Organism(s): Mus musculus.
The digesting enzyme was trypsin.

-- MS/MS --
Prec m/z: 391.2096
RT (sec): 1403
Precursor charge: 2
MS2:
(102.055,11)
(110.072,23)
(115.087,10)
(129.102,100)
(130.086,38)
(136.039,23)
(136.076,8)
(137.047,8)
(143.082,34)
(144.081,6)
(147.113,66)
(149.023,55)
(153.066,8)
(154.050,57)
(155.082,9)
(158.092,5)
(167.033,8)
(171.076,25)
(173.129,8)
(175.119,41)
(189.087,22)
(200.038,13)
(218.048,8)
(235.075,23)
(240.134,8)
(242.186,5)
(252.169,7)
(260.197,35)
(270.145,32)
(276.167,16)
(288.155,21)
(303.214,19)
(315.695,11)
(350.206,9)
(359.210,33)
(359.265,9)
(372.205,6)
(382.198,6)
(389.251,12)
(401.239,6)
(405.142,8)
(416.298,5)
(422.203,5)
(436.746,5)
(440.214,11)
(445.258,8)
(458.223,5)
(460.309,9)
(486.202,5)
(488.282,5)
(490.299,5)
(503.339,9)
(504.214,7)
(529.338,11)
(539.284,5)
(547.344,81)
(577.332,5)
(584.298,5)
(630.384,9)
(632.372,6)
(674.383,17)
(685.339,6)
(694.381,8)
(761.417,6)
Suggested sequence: SM[+15.9949]STVIK (possible); alternatively SM[+15.9949]STVLK (possible)
These differ only by I and L, which have the same mass.
Ion assignments under the best match: 129.102 is y1-H2O+, 130.086 is y1-NH3+, 147.113 is y1+, 171.076 is b2-CH4SO+, 235.075 is b2+, 242.186 is y2-H2O+, 260.197 is y2+, 270.145 is int(STV-H2O), 288.155 is int(STV), 359.210 is precursor-CH4SO++, 359.265 is y3+, 401.239 is int(STVI), 405.142 is b4-H2O+, 458.223 is b5-CH4SO+, 460.309 is y4+, 504.214 is b5-H2O+, 529.338 is y5-H2O+, 547.344 is y5+, 630.384 is y6-CH4SO+, 694.381 is y6+
Another precursor seems to contribute: NQEKPSTLTR [z=3] - 175.119 is y1+, 276.167 is y2+, 389.251 is y3+, 490.299 is y4+, 577.332 is y5+, 674.383 is y6+